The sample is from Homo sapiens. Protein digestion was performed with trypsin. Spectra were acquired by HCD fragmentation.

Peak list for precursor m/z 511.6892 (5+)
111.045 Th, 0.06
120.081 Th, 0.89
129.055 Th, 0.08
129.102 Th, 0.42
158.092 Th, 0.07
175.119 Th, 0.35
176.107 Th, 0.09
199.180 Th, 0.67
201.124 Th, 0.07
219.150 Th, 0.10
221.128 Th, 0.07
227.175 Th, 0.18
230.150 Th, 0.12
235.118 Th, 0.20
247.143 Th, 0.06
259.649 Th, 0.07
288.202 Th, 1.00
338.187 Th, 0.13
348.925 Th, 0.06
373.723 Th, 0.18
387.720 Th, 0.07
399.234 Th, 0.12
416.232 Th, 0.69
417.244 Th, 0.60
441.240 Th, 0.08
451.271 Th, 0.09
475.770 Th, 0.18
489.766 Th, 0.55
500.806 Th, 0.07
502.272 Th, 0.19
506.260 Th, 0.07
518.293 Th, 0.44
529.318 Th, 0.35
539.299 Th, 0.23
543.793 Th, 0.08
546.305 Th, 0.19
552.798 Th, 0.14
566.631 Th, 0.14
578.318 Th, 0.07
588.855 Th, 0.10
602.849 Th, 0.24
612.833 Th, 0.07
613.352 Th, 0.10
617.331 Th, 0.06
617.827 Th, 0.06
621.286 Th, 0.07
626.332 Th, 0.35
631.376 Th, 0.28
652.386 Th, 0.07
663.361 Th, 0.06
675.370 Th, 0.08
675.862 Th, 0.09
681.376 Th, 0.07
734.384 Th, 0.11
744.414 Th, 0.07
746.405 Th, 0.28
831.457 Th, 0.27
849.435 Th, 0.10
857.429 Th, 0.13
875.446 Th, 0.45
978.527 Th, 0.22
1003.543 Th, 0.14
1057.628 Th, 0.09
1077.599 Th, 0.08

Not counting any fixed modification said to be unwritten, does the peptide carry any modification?
No modification to report.

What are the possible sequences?
LLPHIRGNVGFVFTKEDLTEIR
Estimated confidence: confident

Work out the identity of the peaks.
immonium F = 120.081, y1-NH3 = 158.092, y1 = 175.119, a2 = 199.180, internal FV-CO = 219.150, b2 = 227.175, internal TK = 230.150, internal PH = 235.118, internal FV = 247.143, y4^2 = 259.649, y2 = 288.202, y3-H2O = 399.234, y3 = 417.244, b8^2 = 451.271, b9^2 = 500.806, y8^2 = 502.272, internal FTKE = 506.260, y4 = 518.293, b10^2 = 529.318, y9-H2O^2 = 543.793, y9^2 = 552.798, b11^2 = 602.849, y10-H2O^2 = 617.331, y10-NH3^2 = 617.827, y10^2 = 626.332, y5 = 631.376, b12^2 = 652.386, internal PHIRGN = 675.370, y11^2 = 675.862, y6 = 746.405, y7-H2O = 857.429, y7 = 875.446, y8 = 1003.543, b10 = 1057.628

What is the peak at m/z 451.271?
m/z 451.271: b8^2, the first 8 residues (LLPHIRGN), charge 2+.

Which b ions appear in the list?
b2, b8, b9, b10, b11 and b12.

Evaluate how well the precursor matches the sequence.
Calc. m/z 511.6886, error +1.1 ppm.

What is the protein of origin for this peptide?
Large ribosomal subunit protein uL10 (RPLP0, P05388), residues 78 to 99.